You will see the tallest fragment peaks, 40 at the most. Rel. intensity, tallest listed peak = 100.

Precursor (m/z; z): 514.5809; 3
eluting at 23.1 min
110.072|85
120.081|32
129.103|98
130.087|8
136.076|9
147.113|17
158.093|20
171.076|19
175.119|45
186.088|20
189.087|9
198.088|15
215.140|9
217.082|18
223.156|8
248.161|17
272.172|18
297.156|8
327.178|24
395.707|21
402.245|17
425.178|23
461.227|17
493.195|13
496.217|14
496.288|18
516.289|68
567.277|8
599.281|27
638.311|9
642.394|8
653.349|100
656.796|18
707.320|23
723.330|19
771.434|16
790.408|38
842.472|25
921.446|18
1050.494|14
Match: KTDFEMHHNINR, 0.99
Formula: C65H100N22O20S
Explained intensity: 61%
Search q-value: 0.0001
From protein: Dedicator of cytokinesis protein 10 (DOCK10, Q96BY6)
Position in protein: 1965-1976
Neutral mass: 1540.721 Da
Residues the ladder does not order: I10-N11
Identified fragments:
110.072|85 = immonium H
120.081|32 = immonium F
129.103|98 = n/a
130.087|8 = n/a
136.076|9 = n/a
147.113|17 = n/a
158.093|20 = y1-NH3
171.076|19 = n/a
175.119|45 = y1
186.088|20 = n/a
189.087|9 = internal-TD-CO
198.088|15 = n/a
215.140|9 = n/a
217.082|18 = internal-TD
223.156|8 = n/a
248.161|17 = n/a
272.172|18 = n/a
297.156|8 = n/a
327.178|24 = y5++
395.707|21 = y6++
402.245|17 = y3
425.178|23 = n/a
461.227|17 = y7++
493.195|13 = internal-TDFE
496.217|14 = n/a
496.288|18 = n/a
516.289|68 = y4
567.277|8 = n/a
599.281|27 = y9++
638.311|9 = n/a
642.394|8 = n/a
653.349|100 = y5
656.796|18 = y10++
707.320|23 = y11++
723.330|19 = n/a
771.434|16 = n/a
790.408|38 = y6
842.472|25 = n/a
921.446|18 = y7
1050.494|14 = y8

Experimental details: The sample: material: SDS-PAGE gel band of immunoprecipitate; treatment: immunoprecipitation with monoclonal antibody; extract: antibody pull-down, in-gel digest. Enzyme: trypsin. Method used for fragmentation: HCD.